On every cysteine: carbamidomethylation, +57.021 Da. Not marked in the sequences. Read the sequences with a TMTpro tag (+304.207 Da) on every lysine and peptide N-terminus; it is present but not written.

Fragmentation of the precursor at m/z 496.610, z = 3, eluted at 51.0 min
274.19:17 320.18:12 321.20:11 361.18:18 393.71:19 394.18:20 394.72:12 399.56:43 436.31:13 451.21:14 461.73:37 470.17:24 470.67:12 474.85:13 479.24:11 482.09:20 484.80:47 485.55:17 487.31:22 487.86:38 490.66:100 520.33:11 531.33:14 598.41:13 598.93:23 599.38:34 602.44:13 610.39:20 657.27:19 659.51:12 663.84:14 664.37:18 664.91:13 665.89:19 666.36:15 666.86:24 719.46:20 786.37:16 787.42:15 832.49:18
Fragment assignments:
361.18: y_3
599.38: y_5
479.24: y_9(2+)
531.33: b_2
602.44: b_3
659.51: b_4
657.27: b_10(2+)
490.66: prec-H2O(3+)
Best hit: LLAGTETHGER (98%)
Elemental formula: C57[13C]7H107N17[15N]2O21
Matched intensity: 26%
Cleavages seen: 6 of 10
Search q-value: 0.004
Source protein: Putative membrane protein (KY5_5094c, A0A291QES8)
Protein positions: 82-92
Order taken from the database: L1-L2, T5-E6, T7-H8, G9-E10

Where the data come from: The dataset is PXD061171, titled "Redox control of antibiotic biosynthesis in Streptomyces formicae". The sample derives from Streptomyces formicae. Conditions of this sample: material: whole-cell biomass; medium: SFM agar; time: 5 days growth. Proteins were cut into peptides with trypsin. The peptide ions were fragmented by CID; the mass spectrometer was Orbitrap Eclipse. Fragments were measured at unit resolution, so match them within 0.5 m/z.